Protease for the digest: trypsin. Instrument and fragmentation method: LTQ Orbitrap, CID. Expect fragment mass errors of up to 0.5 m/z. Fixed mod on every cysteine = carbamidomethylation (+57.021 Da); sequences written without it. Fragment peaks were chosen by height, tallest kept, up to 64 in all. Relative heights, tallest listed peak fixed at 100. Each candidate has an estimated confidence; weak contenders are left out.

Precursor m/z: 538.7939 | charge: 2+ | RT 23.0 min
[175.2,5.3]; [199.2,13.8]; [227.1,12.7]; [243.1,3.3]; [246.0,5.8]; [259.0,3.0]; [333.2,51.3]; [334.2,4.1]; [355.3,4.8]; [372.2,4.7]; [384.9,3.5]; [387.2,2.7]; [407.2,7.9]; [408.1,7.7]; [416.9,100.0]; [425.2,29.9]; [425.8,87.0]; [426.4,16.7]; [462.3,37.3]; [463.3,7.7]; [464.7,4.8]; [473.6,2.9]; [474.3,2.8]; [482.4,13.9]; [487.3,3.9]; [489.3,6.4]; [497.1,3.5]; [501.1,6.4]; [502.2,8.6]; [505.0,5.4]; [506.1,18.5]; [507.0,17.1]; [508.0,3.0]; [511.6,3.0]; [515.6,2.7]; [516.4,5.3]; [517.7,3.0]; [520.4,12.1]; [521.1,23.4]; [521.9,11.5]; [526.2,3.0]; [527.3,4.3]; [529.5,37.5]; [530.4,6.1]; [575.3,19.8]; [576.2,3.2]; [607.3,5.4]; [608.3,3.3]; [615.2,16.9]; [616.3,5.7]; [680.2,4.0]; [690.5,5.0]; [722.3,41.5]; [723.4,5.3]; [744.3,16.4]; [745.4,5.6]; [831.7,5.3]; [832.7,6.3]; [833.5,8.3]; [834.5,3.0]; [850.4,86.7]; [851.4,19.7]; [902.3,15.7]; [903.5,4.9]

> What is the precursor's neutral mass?
1075.573 Da; that is (m/z − 1.00728) times 2.

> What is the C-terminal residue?
That is arginine (R).

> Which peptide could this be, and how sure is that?
LIQM(ox)LESAR
How sure: 99%

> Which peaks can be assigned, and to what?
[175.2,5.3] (y1+); [199.2,13.8] (a2+); [227.1,12.7] (b2+); [243.1,3.3] (?); [246.0,5.8] (y2+); [259.0,3.0] (?); [333.2,51.3] (y3+); [334.2,4.1] (?); [355.3,4.8] (b3+); [372.2,4.7] (?); [384.9,3.5] (?); [387.2,2.7] (?); [407.2,7.9] (?); [408.1,7.7] (?); [416.9,100.0] (y7-H2O++); [425.2,29.9] (?); [425.8,87.0] (y7++); [426.4,16.7] (?); [462.3,37.3] (y4+); [463.3,7.7] (y4+ 13C); [464.7,4.8] (?); [473.6,2.9] (?); [474.3,2.8] (a4+); [482.4,13.9] (y8++); [487.3,3.9] (?); [489.3,6.4] (?); [497.1,3.5] (?); [501.1,6.4] (?); [502.2,8.6] (b4+); [505.0,5.4] (?); [506.1,18.5] (?); [507.0,17.1] (?); [508.0,3.0] (?); [511.6,3.0] (?); [515.6,2.7] (?); [516.4,5.3] (?); [517.7,3.0] (?); [520.4,12.1] (?); [521.1,23.4] (?); [521.9,11.5] (?); [526.2,3.0] (?); [527.3,4.3] (?); [529.5,37.5] (prec-H2O++); [530.4,6.1] (?); [575.3,19.8] (y5+); [576.2,3.2] (y5+ 13C); [607.3,5.4] (?); [608.3,3.3] (?); [615.2,16.9] (b5+); [616.3,5.7] (b5+ 13C); [680.2,4.0] (?); [690.5,5.0] (?); [722.3,41.5] (y6+); [723.4,5.3] (y6+ 13C); [744.3,16.4] (b6+); [745.4,5.6] (b6+ 13C); [831.7,5.3] (?); [832.7,6.3] (?); [833.5,8.3] (?); [834.5,3.0] (?); [850.4,86.7] (y7+); [851.4,19.7] (y7+ 13C); [902.3,15.7] (b8+); [903.5,4.9] (b8+ 13C)

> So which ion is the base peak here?
m/z 416.9 corresponds to y7-H2O++, i.e. the last 7 residues (QMLESAR), charge 2+ after loss of water.